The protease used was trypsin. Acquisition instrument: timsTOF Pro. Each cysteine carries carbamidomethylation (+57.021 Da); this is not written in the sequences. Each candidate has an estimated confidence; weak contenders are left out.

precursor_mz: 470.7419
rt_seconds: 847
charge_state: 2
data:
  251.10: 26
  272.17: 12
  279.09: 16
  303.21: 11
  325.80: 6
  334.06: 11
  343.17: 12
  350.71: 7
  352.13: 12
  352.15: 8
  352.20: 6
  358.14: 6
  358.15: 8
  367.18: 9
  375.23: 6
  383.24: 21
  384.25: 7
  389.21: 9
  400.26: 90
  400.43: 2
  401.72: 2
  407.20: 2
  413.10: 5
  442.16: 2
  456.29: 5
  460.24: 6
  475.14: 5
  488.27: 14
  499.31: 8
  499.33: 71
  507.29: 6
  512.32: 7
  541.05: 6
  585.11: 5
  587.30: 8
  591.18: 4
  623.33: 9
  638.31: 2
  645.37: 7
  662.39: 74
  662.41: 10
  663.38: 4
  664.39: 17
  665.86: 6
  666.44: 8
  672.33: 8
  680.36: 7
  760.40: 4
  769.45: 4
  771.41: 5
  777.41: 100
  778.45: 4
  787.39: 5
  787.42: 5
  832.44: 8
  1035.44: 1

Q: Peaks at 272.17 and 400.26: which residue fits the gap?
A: The residue matching the gap of 128.09 is lysine (K), residue mass 128.09.

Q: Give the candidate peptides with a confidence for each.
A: YDYVKPR [0.99]

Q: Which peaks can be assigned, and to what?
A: 777.41 y6, 400.26 y3, 662.39 y5, 499.33 y4, 251.10 a2, 383.24 y3-NH3, 279.09 b2, 272.17 y2, 389.21 y6++, 645.37 y5-NH3, 760.40 y6-NH3, 442.16 b3

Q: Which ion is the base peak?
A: m/z: 777.41 | Ion: y6 | Description: the last 6 residues (DYVKPR), charge 1+

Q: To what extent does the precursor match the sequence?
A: The computed m/z is 470.7480; the error is therefore -12.9 ppm.

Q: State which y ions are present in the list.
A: y2, y3, y4, y5 and y6.